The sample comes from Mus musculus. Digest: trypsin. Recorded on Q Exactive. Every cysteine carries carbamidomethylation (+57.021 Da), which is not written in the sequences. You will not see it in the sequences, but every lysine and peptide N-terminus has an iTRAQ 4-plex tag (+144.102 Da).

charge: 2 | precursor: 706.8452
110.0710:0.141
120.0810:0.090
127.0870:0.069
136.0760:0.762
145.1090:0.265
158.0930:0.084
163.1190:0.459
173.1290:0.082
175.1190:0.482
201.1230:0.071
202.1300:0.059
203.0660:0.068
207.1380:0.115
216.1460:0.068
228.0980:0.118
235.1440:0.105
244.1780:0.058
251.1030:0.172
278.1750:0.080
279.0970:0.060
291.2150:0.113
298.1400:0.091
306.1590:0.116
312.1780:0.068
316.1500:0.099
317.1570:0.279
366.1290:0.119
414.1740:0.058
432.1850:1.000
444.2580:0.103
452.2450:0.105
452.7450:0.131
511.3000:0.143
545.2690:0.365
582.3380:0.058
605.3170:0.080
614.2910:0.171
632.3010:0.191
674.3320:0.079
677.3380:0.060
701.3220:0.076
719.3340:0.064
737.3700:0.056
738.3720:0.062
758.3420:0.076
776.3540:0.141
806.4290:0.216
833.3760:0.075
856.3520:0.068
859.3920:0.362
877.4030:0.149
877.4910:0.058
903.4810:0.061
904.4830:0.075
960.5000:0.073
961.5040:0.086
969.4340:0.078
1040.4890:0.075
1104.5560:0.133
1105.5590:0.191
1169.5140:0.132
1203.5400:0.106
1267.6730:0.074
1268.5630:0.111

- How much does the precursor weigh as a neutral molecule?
  The expression (m/z − 1.00728) × 2 evaluates to 1411.676 Da.

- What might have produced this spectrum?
  VAELYEEEMR (confidence 99%)

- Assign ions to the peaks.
  136.08 → immonium Y
145.11 → cleaved tag
158.09 → y1-17
175.12 → y1
244.18 → b1
306.16 → y2
444.26 → b3
856.35 → y6
969.43 → y7
1169.51 → y9

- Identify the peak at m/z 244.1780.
  The peak at m/z 244.1780 is b1: the first residue (V), charge 1+.

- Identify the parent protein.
  Desmin (Des, P31001), residues 150 to 159.

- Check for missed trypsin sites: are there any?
  None present.

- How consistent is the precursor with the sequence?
  The m/z should be 706.8460 in theory, so the error is -1.2 ppm.